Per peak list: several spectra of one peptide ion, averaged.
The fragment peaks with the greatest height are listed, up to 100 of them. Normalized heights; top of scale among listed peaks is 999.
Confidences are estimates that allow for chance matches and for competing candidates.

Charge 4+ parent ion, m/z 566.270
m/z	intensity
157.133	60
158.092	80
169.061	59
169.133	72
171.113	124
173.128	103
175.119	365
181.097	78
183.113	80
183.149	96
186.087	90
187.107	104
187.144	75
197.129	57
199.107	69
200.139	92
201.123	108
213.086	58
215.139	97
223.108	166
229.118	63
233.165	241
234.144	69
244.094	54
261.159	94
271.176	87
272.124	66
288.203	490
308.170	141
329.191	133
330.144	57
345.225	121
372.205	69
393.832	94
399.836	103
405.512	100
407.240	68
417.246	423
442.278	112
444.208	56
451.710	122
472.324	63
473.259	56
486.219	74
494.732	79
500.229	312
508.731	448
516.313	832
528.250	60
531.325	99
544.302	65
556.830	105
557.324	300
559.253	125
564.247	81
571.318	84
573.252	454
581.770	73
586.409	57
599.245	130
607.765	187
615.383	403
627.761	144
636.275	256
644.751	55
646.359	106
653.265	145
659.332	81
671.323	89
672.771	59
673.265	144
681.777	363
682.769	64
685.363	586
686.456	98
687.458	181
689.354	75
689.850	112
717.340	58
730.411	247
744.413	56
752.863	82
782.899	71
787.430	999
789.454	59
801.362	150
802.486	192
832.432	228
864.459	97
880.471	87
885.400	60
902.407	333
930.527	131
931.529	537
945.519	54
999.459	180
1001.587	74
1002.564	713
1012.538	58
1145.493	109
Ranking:
#1 LH(cam)VHDENNEC(cam)GIGDVVEIR [possible, 55%]
#2 (cam)-LHVHDENNEC(cam)GIGDVVEIR [possible, 45%]
From protein: Small ribosomal subunit protein uS17 (rpsQ, P0AG63)
Peak assignments, taking the likeliest candidate: {"y1-NH3": 158.092, "int GI": 171.113, "y1": 175.119, "int VE-CO": 201.123, "int VE": 229.118, "int EN": 244.094, "y2-NH3": 271.176, "int GDV": 272.124, "y2": 288.203, "b2": 308.170, "b3": 407.240, "y3": 417.246, "b7^2+": 451.710, "b8^2+": 508.731, "y4": 516.313, "b4": 544.302, "b9-H2O^2+": 564.247, "b9^2+": 573.252, "y5": 615.383, "b10-NH3^2+": 644.751, "b10^2+": 653.265, "b5": 659.332, "b11-H2O^2+": 672.771, "b11-NH3^2+": 673.265, "b11^2+": 681.777, "y6": 730.411, "y7": 787.430, "b7": 902.407, "b9": 1145.493}

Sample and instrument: The specimen is from Escherichia coli. Dissociation method: HCD.